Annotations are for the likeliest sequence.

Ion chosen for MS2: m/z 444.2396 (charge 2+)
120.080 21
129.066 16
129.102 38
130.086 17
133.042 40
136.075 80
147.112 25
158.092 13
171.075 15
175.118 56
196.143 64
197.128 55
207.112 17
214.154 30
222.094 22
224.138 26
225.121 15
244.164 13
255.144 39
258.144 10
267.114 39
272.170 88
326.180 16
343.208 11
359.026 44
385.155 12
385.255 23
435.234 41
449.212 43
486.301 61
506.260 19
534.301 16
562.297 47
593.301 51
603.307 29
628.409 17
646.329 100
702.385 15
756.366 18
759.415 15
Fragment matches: 646.329 = y5; 272.170 = y2; 486.301 = y4; 175.118 = y1; 435.234 = p-H2O++; 133.042 = immonium C(cam); 255.144 = y2-NH3; 214.154 = a2; 224.138 = b2-H2O; 385.255 = y3; 759.415 = y6; 225.121 = b2-NH3; 158.092 = y1-NH3; 385.155 = b3-NH3
Candidate: QLC[Carbamidomethyl]TIPR
How sure: 99%
Modified residues: carbamidomethylation on C3 | Elemental formula: C37H66N12O11S | Monoisotopic mass: 886.4695 Da | Mass error: -5.4 ppm | Bond coverage: 6 of 6 | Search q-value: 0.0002 | Observed mass: 886.465 Da | Residues the ladder does not order: none

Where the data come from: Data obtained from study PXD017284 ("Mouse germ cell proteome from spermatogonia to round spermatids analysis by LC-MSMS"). This sample is of Mus musculus origin. Sample details: material: male germ cells; fraction: fraction 3. Peptides were produced with trypsin as the protease. Spectra from Q Exactive HF, fragmentation method HCD.